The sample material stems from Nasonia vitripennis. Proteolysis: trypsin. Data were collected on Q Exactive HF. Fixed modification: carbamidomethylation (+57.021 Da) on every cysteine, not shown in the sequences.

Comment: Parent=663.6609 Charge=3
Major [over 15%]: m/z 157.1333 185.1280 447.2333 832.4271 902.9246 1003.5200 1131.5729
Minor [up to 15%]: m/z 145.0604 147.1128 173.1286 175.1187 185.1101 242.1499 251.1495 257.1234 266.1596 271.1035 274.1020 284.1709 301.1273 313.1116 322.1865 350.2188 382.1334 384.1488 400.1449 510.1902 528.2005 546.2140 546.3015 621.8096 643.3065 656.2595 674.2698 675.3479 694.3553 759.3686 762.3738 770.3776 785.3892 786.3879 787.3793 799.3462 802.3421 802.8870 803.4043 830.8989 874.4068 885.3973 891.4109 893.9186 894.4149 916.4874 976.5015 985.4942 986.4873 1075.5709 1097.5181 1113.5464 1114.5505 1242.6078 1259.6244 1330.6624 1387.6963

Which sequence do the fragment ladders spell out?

Precursor m/z 663.6609 at 3+ works out to 1987.961 Da neutral mass.

In the y series, reading runs from the C-terminus and begins at water plus a proton (19.018):
y1 147.1128: +128.0950 = K
y2 284.1709: +137.0581 = H
y3 447.2333: +163.0624 = Y
y4 546.3015: +99.0682 = V
y5 675.3479: +129.0464 = E
y6 803.4043: +128.0564 = Q
y7 916.4874: +113.0831 = L/I
y8 1003.5200: +87.0326 = S
y9 1131.5729: +128.0529 = Q
y10 1259.6244: +128.0515 = Q
y11 1330.6624: +71.0380 = A
y12 1387.6963: +57.0339 = G
MH+ - last y ion: 601.27 = a stretch of undetermined residues

The b-ion series, read from the N-terminus, with a start of 1.007 (one proton):
b2 185.1280: +184.1207 = possibly A + L/I
b3 242.1499: +57.0219 = G

From b 242.1499, y 1387.6963 and the neutral mass: 360.13 = a stretch of undetermined residues

Putting the steps together: [gap 184.1207]G[gap 360.13]GAQQSLQEVYHK. This is not a full sequence. I and L are not distinguished.

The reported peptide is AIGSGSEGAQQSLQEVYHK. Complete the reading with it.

184.1207 Da is AI, whose residues add up to 184.121.
360.13 Da is SGSE, whose residues add up to 360.128.
Calculated mass 1987.960 Da; observed 1987.961 Da.

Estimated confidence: almost certain
Identified fragments: a2 at 157.13; y17++ at 902.92; b2 at 185.13; y8 at 1003.52; y3 at 447.23; y9 at 1131.57; y6 at 803.40; y10 at 1259.62; y2 at 284.17; y5 at 675.35; y12 at 1387.70; y7 at 916.49; y17-NH3++ at 894.41; y12++ at 694.36; y9-NH3 at 1114.55; y15++ at 830.90; y4 at 546.30; y17-H2O++ at 893.92; y10-NH3 at 1242.61; b3 at 242.15; y1 at 147.11; y16++ at 874.41; y2-H2O at 266.16; internal-YH at 301.13; y11 at 1330.66; internal-GS at 145.06; y8-NH3 at 986.49; y10-NH3++ at 621.81; internal-QQ at 257.12; y6-H2O at 785.39; internal-GSE at 274.10